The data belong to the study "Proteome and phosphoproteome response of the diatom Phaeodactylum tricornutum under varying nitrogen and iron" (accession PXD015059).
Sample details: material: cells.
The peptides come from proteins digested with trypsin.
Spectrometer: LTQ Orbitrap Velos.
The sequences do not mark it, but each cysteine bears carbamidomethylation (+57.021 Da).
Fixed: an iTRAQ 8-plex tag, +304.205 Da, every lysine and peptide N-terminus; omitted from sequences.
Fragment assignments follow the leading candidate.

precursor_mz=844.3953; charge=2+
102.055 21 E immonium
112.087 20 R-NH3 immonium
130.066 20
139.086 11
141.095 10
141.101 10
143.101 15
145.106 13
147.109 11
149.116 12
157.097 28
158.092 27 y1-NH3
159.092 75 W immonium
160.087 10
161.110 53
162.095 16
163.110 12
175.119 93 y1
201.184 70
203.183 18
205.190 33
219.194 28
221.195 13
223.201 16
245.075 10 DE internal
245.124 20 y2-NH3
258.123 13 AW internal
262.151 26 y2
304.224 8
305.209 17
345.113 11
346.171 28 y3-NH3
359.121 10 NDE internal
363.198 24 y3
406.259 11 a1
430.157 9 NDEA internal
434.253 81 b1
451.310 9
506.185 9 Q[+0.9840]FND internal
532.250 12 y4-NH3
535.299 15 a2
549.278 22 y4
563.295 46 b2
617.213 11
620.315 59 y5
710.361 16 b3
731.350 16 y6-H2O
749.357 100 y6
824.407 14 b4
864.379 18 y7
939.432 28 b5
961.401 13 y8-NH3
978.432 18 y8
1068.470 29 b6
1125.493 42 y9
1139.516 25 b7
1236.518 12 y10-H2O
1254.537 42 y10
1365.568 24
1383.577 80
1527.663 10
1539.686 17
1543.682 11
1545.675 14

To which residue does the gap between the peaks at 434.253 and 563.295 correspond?
Spacing 129.042 -> glutamine (Q) with deamidation, residue mass 129.043.

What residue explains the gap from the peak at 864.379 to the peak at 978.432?
Gap: 114.053 | Match: asparagine (N) | Residue mass: 114.043

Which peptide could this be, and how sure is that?
  EQ[+0.9840]FNDEAWTSR [very high, 99%]